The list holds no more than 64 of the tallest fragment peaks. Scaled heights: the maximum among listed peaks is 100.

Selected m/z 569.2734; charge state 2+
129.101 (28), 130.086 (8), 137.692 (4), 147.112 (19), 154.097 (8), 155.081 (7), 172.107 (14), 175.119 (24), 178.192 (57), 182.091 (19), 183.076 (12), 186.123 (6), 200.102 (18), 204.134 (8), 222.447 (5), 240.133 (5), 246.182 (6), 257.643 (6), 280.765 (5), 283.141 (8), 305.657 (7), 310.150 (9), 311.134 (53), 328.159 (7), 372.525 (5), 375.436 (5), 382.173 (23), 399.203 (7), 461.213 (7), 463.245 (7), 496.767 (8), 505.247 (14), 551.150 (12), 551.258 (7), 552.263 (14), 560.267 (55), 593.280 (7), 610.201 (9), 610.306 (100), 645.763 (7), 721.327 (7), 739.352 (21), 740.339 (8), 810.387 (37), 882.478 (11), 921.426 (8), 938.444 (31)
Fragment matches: 175.12 y1+, 610.31 y5+, 305.66 y5++, 739.35 y6+, 810.39 y7+, 938.44 y8+, 505.25 y9++, 200.10 b2+, 328.16 b3+, 399.20 b4+, 593.28 y5-NH3+, 921.43 y8-NH3+, 461.21 y8-NH3++, 182.09 b2-H2O+, 183.08 b2-NH3+, 310.15 b3-H2O+, 311.13 b3-NH3+, 382.17 b4-NH3+, 721.33 b7-H2O+, 172.11 a2+, 560.27 precursor-H2O++
Candidates:
#1 QAQAEPNSHR | confident
Modified residues: none; Formula: C45H72N18O17; Backbone bonds with an ion: 6 of 9; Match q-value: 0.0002; Protein match: Integrin beta-3 (ITGB3, P05106); Residues: 464-473; Organism: Homo sapiens; Specificity: one end was not made by the enzyme; Order not shown by the fragments: P6-H9

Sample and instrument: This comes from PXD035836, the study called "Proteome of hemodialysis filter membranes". Origin (species): Homo sapiens. Recorded for this sample: material: hemodialysis membrane eluate; clinical group: end stage renal disease; treatment: hemodialysis; extract: chaotropic buffer elution; method: Orbitrap Fusion Lumos. Protein cleavage by trypsin. Fragment ions were generated by HCD.